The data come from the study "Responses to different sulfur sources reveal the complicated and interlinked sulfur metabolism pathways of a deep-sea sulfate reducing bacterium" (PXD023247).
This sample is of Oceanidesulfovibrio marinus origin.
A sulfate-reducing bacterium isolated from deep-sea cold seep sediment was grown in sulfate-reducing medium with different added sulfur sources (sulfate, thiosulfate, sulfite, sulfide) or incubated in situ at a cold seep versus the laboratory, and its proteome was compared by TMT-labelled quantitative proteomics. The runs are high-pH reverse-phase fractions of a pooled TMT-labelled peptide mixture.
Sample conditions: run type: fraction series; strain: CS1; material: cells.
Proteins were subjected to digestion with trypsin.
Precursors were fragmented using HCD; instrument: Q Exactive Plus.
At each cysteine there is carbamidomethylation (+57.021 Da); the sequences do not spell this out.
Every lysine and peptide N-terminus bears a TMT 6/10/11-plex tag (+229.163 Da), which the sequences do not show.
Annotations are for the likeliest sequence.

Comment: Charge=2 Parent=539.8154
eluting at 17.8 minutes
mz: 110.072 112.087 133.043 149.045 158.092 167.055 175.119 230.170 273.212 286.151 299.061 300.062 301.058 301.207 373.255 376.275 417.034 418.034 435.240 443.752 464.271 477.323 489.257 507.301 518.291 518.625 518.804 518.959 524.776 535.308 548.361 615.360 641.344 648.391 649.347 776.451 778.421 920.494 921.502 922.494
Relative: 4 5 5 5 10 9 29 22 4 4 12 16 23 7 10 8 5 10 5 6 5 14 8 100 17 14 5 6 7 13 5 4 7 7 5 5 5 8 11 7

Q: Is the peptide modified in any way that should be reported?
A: No reportable modification.

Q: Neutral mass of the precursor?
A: 1077.616 Da = 2 × (m/z − 1.00728).

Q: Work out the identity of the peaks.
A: R-NH3 immonium at 112.087; y1-NH3 at 158.092; y1 at 175.119; tag ion at 230.170; a1 at 273.212; y3-NH3 at 286.151; b1 at 301.207; b2 at 464.271; b3 at 535.308; y6 at 615.360; b4 at 648.391; b5 at 776.451; y7 at 778.421

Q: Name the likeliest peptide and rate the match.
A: AYAIQAGR (99%)

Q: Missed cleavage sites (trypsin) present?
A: Zero.